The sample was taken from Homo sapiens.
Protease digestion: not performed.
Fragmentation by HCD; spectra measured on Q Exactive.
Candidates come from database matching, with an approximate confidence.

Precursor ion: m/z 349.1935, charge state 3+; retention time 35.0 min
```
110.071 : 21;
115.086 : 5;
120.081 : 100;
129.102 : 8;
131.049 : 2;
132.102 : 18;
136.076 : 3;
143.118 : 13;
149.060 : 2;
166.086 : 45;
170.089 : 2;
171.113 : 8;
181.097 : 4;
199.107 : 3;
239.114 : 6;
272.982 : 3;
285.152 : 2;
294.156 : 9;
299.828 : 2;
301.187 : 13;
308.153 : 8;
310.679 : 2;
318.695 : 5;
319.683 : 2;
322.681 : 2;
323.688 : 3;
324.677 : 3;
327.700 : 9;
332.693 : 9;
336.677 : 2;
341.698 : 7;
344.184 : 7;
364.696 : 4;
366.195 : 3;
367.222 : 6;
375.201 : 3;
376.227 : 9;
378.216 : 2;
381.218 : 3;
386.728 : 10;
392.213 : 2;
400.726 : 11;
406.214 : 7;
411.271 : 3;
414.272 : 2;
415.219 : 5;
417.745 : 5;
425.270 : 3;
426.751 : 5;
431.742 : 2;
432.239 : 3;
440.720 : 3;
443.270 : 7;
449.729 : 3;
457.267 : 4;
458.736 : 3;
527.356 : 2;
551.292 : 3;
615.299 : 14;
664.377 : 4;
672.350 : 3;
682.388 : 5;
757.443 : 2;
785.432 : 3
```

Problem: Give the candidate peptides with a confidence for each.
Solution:
1. HTKTTLPTF 90%

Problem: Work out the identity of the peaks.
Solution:
110.071 imm(H)
120.081 imm(F)
166.086 y1
171.113 internal PT-CO
181.097 internal PT-H2O
199.107 internal PT
239.114 b2
285.152 b5^2
332.693 b6-H2O^2
341.698 b6^2
381.218 b7-H2O^2
431.742 b8-H2O^2
432.239 b8-NH3^2
551.292 b5-H2O
664.377 b6-H2O
682.388 b6

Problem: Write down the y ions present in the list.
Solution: y1.

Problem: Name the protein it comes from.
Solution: Sorting nexin-5 (SNX5, Q9Y5X3), residues 50 to 58.

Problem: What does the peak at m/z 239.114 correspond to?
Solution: m/z 239.114 is b2: the first 2 residues (HT), charge 1+.